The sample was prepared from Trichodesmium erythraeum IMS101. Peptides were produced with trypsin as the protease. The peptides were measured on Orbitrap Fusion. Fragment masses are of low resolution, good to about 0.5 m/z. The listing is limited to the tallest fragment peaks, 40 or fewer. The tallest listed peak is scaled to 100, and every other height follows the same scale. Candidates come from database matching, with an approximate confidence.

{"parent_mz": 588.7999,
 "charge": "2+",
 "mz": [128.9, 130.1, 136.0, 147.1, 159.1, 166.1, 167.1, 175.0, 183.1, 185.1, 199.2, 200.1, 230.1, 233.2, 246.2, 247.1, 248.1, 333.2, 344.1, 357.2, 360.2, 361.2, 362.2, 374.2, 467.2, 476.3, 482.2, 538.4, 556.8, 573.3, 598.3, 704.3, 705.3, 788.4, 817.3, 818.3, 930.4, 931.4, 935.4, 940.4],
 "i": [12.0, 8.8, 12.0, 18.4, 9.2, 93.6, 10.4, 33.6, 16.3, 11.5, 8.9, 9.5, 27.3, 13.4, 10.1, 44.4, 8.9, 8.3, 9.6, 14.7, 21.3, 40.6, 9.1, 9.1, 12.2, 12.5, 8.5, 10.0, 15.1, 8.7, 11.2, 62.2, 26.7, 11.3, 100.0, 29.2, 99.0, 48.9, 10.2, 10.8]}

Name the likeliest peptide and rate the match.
{"VM[Oxidation]IIDLDADR": "99%"}

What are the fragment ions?
175.0	y1
247.1	b2
344.1	y3-NH3
360.2	b3
361.2	y3
362.2	y3+i
476.3	y4
704.3	y6
705.3	y6+i
788.4	a7
817.3	y7
818.3	y7+i
930.4	y8
931.4	y8+i

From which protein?
SSU ribosomal protein S1P (Tery_4663, Q10VU3), residues 248 to 257.

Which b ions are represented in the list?
b2 and b3.

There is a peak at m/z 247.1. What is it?
What appears at m/z 247.1 is b2, namely the first 2 residues (VM), charge 1+.

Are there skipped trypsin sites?
Count: 0.